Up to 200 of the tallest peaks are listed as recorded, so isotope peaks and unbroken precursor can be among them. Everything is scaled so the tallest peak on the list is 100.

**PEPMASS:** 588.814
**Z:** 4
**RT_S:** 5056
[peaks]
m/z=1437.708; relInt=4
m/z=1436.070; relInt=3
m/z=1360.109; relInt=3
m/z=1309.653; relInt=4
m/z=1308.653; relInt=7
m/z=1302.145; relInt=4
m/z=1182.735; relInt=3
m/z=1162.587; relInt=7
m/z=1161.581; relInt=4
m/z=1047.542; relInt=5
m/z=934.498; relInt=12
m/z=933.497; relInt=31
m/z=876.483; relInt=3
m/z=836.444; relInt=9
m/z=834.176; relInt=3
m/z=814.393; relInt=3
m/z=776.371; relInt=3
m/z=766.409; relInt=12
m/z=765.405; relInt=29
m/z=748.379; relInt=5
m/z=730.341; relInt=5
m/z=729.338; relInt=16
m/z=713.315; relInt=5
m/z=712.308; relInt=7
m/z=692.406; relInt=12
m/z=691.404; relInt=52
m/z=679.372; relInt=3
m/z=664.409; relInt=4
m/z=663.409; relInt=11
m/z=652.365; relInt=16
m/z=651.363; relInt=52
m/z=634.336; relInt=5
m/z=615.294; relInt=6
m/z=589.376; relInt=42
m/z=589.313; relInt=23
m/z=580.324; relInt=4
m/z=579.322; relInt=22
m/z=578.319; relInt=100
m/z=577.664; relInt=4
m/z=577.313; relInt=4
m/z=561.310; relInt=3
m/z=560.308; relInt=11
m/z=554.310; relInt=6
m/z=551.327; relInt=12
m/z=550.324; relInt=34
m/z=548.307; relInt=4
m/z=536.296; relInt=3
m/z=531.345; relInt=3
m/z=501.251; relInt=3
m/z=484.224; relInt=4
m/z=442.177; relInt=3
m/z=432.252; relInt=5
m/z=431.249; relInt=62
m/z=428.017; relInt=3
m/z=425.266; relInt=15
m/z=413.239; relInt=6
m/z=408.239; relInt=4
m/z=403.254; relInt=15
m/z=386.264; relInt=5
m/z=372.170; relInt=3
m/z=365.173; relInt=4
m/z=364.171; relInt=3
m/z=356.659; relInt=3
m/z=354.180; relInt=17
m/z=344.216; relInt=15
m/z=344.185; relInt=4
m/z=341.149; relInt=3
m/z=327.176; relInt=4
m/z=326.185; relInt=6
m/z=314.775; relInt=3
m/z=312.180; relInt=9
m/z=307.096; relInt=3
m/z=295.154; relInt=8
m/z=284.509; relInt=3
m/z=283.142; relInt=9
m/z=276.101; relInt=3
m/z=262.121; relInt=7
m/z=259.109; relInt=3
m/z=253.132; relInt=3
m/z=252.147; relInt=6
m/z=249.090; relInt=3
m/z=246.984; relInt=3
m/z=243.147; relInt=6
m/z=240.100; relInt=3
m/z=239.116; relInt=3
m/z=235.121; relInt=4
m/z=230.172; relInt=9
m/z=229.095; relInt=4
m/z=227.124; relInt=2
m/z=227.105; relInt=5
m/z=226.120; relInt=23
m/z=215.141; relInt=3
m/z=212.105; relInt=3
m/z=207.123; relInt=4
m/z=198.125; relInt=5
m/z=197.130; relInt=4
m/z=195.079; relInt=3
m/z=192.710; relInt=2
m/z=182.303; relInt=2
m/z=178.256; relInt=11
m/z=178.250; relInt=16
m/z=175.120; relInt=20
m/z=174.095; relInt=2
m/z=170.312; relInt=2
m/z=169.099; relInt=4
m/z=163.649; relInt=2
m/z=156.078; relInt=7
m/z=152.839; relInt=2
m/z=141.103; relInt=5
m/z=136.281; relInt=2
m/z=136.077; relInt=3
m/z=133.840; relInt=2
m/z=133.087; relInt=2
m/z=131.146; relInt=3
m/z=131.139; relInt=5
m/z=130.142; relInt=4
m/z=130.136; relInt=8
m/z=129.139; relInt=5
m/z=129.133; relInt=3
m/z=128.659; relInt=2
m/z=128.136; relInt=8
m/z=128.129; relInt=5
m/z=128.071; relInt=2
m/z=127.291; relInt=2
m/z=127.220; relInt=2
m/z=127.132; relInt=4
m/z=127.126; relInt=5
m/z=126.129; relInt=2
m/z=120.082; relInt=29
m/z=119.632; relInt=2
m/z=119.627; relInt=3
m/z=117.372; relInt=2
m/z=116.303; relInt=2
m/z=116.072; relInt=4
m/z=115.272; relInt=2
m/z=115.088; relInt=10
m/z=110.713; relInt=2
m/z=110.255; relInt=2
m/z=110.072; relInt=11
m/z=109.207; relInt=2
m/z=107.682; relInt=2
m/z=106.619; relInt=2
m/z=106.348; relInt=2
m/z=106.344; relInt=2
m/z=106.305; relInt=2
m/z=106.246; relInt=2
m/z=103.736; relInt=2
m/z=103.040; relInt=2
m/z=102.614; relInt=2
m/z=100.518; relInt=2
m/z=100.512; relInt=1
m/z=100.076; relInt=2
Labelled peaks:
- 175.120: y1 +R
- 312.180: y2 +H
- 425.266: y3 +I
- 554.310: y4 +E
- 651.363: y5 +P
- 326.185: y5++
- 765.405: y6 +N
- 836.444: y7 +A
- 933.497: y8 +P
- 1047.542: y9 +N
- 1161.581: y10 +N
- 1308.653: y11 +F
- 344.216: b1 +[+229.1629]-N
- 431.249: b2 +S
- 578.319: b3 +F
- 691.404: b4 +I
- 295.154: y2-NH3
- 408.239: y3-NH3
- 536.296: y4-H2O
- 634.336: y5-NH3
- 748.379: y6-NH3
- 413.239: b2-H2O
- 560.308: b3-H2O
- 403.254: a2
- 550.324: a3
- 663.409: a4
- 141.103: int PA-CO
- 169.099: int PA
- 198.125: int PQ-CO
- 212.105: int NP
- 226.120: int PQ
- 227.105: int PE
- 229.095: int NN
- 262.121: int FN
- 283.142: int NPA
- 341.149: int NPE
- 354.180: int PQQ
- 501.251: int PQQF
- 615.294: int PQQFN
- 729.338: int PQQFNN
- 110.072: imm(H)
- 120.082: imm(F)
- 230.172: intact tag
- 126.129: reporter ion
- 127.126: reporter ion
- 127.132: reporter ion
- 128.129: reporter ion
- 128.136: reporter ion
- 129.133: reporter ion
- 129.139: reporter ion
- 130.136: reporter ion
- 130.142: reporter ion
- 131.139: reporter ion
- 131.146: reporter ion
- 227.124: int PQ isotope
- 432.252: b2 isotope
- 551.327: a3 isotope
- 561.310: b3-H2O isotope
- 579.322: b3 isotope
- 580.324: b3 2nd isotope
- 652.365: y5 isotope
- 664.409: a4 isotope
- 692.406: b4 isotope
- 730.341: int PQQFNN isotope
- 766.409: y6 isotope
- 934.498: y8 isotope
- 1309.653: y11 isotope
First choice: [+229.1629]-NSFIPQQFNNPANPEIHR
Probability: 99%
PTMs: a TMT 6/10/11-plex tag on the N-terminus
Calculated mass: 2351.1974 Da
Cleavages seen: 15 of 17
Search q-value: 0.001
Protein match: cysteine synthase (Dhaf_1149, B8G0Z3)
Protein positions: 141-158
Organism: Desulfitobacterium hafniense
Measured neutral mass: 2351.227 Da
Order not fixed by the main ion series: P5-Q7

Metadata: organism=Desulfitobacterium hafniense DCB-2. Experimental condition: strain: DCB-2; material: cells; extract: OFF-Gel peptide fraction; fraction: 10. Protease: trypsin. How were the spectra acquired? On Orbitrap Fusion Lumos, using HCD.